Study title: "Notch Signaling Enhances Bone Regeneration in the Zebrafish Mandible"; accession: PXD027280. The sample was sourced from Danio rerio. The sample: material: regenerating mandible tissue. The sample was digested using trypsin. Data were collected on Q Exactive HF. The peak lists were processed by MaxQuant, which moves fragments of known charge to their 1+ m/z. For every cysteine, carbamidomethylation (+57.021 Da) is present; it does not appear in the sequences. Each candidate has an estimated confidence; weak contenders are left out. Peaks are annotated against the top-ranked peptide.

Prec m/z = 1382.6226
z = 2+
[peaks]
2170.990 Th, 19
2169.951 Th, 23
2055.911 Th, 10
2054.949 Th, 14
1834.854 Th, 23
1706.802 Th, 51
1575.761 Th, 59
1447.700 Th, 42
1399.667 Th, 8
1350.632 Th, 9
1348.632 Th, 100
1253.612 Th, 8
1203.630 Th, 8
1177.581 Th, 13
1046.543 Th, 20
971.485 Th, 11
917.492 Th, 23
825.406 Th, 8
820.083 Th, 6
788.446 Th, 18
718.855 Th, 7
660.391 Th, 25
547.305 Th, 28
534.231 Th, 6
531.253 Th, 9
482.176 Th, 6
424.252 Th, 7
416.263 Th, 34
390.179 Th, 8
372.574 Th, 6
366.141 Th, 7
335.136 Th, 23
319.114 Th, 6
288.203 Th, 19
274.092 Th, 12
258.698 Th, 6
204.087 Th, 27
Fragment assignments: 288.203 = y2 +LR | 416.263 = y3 +Q | 547.305 = y4 +M | 660.391 = y5 +L | 788.446 = y6 +Q | 917.492 = y7 +E | 1046.543 = y8 +E | 1177.581 = y9 +M | 1348.632 = y11 +GN | 1447.700 = y12 +V | 1575.761 = y13 +Q | 1706.802 = y14 +M | 1834.854 = y15 +Q | 2054.949 = y17 +GY | 2169.951 = y18 +N[Deamidated] | 335.136 = b3 +YGN | 482.176 = b4 +M[Oxidation]
Top hit: YGNM[Oxidation]LN[Deamidated]GYQMQVGNMEEQLMQLR (low); or YGNM[Oxidation]LNGYQMQVGNMEEQLMQLR isolated at M+1 (very low)
A deamidated peptide is hard to tell from a heavier isotope of the unmodified one.
From protein: Keratin 91 (krt91, Q6DHB6) | Position in protein: 354-376